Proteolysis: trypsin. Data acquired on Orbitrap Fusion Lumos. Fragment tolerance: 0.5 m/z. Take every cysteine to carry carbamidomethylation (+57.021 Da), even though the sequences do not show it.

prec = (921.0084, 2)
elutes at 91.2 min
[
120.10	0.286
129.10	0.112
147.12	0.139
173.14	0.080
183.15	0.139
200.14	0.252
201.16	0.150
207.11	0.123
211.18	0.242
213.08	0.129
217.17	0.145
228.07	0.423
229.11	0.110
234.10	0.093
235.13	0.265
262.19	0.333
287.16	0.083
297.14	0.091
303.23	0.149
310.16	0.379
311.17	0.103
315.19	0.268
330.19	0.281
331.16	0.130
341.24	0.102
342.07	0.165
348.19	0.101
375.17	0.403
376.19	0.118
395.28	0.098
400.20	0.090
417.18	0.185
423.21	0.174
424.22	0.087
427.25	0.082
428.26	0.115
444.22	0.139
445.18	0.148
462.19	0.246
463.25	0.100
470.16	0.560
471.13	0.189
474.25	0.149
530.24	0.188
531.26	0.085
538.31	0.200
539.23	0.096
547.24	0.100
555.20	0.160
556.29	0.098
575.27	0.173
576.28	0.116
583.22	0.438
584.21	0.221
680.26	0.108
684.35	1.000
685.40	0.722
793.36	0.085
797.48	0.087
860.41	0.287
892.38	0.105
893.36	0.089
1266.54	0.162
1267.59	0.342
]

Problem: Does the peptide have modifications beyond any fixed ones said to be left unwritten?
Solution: No reportable modification.

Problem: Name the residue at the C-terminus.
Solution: Lysine, written K.

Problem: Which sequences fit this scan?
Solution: FSLNLPDEQIPLVIDK
Conf.: 99%

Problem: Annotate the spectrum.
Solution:
129.10 y1-H2O
147.12 y1
207.11 a2
235.13 b2
262.19 y2
330.19 b3-H2O
348.19 b3
375.17 y3
376.19 y3 isotope
444.22 b4-H2O
445.18 b4-NH3
462.19 b4
474.25 y4
547.24 a5
575.27 b5
684.35 y6
797.48 y7
1266.54 y11

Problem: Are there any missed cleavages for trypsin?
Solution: None were missed.

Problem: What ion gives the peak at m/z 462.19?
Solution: You are looking at b4 at m/z 462.19, which corresponds to the first 4 residues (FSLN), charge 1+.

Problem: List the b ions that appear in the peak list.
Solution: b2, b3, b4 and b5.